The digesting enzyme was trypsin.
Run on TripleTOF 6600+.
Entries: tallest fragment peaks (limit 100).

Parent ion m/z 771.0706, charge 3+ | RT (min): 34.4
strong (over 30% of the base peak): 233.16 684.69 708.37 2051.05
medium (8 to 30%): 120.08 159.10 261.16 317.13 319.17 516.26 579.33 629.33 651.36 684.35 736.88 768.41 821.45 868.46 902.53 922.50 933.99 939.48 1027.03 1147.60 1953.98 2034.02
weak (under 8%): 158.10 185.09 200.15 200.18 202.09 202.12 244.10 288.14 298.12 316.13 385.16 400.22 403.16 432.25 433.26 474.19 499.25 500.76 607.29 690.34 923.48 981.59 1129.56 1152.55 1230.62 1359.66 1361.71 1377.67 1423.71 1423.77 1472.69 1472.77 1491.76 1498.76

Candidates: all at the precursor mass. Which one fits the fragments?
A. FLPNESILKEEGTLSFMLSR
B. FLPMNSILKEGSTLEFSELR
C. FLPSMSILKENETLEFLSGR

C, sequence FLPSMSILKENETLEFLSGR. Matched b and y ions stand at 3 for A, 4 for B and 12 for C.

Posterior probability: 99%
Identified fragments: {"120.08": "immonium F", "233.16": "a2", "261.16": "b2", "319.17": "y3", "432.25": "y4", "579.33": "y5", "629.33": "int(PSMSIL)", "684.35": "y18+++", "708.37": "y6", "736.88": "b13-H2O++", "768.41": "y13++", "821.45": "y7", "868.46": "y15++", "922.50": "y8", "933.99": "y16++", "1472.77": "b13-H2O", "1953.98": "y17", "2034.02": "y18-NH3", "2051.05": "y18"}